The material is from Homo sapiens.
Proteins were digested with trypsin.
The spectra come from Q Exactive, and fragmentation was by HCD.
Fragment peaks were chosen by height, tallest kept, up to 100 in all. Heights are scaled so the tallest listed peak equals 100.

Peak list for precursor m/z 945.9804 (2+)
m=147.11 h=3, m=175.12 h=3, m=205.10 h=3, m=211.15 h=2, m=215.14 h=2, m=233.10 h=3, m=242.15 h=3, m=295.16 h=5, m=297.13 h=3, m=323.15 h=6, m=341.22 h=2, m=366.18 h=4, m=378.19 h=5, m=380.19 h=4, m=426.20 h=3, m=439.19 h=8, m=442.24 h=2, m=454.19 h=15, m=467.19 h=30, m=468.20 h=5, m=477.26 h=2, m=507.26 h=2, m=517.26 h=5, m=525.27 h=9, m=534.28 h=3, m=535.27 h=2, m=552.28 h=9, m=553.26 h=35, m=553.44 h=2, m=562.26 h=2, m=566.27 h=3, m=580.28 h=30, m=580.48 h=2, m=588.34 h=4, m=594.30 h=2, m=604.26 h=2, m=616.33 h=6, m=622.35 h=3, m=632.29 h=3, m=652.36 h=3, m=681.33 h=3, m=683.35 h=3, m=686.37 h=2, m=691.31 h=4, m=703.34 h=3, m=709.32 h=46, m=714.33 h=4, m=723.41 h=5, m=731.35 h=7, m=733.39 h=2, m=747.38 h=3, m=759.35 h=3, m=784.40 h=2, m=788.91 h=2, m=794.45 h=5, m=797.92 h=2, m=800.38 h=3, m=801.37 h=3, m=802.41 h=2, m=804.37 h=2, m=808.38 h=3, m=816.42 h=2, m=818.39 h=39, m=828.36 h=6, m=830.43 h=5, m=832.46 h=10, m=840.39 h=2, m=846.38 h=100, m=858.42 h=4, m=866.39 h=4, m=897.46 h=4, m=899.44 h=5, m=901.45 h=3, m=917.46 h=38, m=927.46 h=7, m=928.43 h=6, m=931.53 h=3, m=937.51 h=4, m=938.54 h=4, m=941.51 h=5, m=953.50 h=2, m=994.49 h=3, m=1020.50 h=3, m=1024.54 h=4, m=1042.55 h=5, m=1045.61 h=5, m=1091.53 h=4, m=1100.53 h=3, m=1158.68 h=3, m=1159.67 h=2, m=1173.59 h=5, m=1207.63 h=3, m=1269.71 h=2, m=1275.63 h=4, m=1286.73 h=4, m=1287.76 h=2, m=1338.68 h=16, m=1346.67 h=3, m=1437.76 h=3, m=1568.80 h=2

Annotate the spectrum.
y2 = 297.13, y8 = 897.46, y12 = 1338.68, y13 = 1437.76, y14 = 1568.80, y17++ = 917.46, b4 = 323.15, b5 = 454.19, b6 = 553.26, b9 = 866.39, b10 = 994.49, b11 = 1091.53, b15++ = 747.38, b16++ = 797.92, b7-H2O = 632.29, b12-NH3++ = 594.30, b16-H2O++ = 788.91, a6 = 525.27

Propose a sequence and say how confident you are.
GAGHMVPTDKPLAAFTMF, probability 0.99

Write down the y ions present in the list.
y2, y8, y12, y13, y14 and y17.